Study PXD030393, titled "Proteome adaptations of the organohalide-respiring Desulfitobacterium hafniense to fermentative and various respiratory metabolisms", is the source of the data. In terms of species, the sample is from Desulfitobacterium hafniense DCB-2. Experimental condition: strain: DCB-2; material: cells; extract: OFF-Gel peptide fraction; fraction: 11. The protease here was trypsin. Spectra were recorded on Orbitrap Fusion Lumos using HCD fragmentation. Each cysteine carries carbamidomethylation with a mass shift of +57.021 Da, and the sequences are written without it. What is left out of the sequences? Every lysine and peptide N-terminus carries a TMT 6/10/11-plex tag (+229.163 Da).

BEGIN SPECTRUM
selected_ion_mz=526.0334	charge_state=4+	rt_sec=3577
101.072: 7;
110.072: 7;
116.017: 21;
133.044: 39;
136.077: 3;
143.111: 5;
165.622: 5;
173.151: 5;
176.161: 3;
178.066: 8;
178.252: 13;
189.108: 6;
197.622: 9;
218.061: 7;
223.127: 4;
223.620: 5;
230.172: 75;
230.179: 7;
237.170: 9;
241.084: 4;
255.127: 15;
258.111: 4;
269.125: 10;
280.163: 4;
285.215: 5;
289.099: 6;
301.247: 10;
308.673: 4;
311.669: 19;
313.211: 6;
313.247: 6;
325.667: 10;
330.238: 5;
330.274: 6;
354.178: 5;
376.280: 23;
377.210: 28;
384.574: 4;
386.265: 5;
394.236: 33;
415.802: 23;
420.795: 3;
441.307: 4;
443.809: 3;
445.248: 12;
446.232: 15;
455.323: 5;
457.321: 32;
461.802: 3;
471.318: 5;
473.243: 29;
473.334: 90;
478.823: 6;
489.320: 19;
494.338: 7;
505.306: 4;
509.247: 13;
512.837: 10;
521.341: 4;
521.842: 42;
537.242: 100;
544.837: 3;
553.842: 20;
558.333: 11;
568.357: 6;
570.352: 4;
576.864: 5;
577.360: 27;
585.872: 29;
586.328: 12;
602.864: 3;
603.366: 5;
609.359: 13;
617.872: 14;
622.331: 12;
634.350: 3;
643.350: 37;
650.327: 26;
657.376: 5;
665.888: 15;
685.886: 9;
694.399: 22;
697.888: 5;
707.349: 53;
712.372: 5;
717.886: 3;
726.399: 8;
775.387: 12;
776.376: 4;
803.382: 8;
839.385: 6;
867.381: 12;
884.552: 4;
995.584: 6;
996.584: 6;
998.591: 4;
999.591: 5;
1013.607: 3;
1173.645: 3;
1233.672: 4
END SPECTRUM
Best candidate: M(+15.99)CLGCQEM(+15.99)KPK - 0.99
Formula: C79[13C]12H156N19[15N]3O25S4
Matched intensity: 64%
Bond coverage: 10 of 10
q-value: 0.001
Species: Desulfitobacterium hafniense
Order not shown by the fragments: none
Peak assignments: y1 = 376.28, y2 = 473.33, y2++ = 237.17, y3++ = 415.80, y4++ = 489.32, y5++ = 553.84, y6++ = 617.87, y7++ = 697.89, y8++ = 726.40, b1 = 377.21, b2 = 537.24, b3 = 650.33, b4 = 707.35, b5 = 867.38, y2-H2O = 455.32, y4-CH4SO++ = 457.32, y5-CH4SO++ = 521.84, y5-H2O++ = 544.84, y6-CH4SO++ = 585.87, y6-NH3++ = 609.36, y7-CH4SO++ = 665.89, y8-CH4SO++ = 694.40, y8-NH3++ = 717.89, b2-CH4SO = 473.24, b3-CH4SO = 586.33, b4-CH4SO = 643.35, b5-CH4SO = 803.38, a2 = 509.25, a3 = 622.33, a5 = 839.39, int. EM(+15.99)K = 634.35, imm Q = 101.07, imm C(cam) = 133.04, tag ion = 230.17